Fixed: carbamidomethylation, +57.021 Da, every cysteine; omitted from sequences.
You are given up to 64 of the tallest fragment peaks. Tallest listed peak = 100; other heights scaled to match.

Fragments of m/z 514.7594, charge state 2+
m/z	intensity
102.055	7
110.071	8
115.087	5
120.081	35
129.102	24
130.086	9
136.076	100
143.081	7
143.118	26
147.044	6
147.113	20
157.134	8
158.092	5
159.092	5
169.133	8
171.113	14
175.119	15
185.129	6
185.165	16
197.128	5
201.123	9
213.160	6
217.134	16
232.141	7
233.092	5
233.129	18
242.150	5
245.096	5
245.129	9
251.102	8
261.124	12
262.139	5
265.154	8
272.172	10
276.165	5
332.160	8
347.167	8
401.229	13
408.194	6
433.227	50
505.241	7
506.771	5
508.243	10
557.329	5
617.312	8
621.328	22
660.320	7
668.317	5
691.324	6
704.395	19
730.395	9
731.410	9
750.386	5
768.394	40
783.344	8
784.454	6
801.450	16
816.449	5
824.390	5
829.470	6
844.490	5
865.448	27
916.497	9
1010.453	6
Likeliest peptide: YPFLM[+15.9949]VDK, 99%
Modifications: oxidation on M5
Explained intensity: 59%
Bonds covered: 7 of 7
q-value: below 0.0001
Neutral mass: 1027.504 Da
Fragment ions: {"147.113": "y(1)", "262.139": "y(2)", "508.243": "y(4)", "621.328": "y(5)", "768.394": "y(6)", "865.448": "y(7)", "433.227": "y(7)^2", "261.124": "b(2)", "408.194": "b(3)", "668.317": "b(5)", "129.102": "y(1)-H2O", "130.086": "y(1)-NH3", "557.329": "y(5)-CH4SO", "704.395": "y(6)-CH4SO", "750.386": "y(6)-H2O", "801.450": "y(7)-CH4SO", "401.229": "y(7)-CH4SO^2", "233.129": "a(2)", "217.134": "internal PF-CO", "245.129": "internal PF", "120.081": "imm(F)", "136.076": "imm(Y)"}

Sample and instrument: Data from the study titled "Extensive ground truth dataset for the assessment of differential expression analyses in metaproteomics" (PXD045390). Protease for the digest: trypsin. Spectra from Orbitrap Exploris 480, fragmentation method HCD.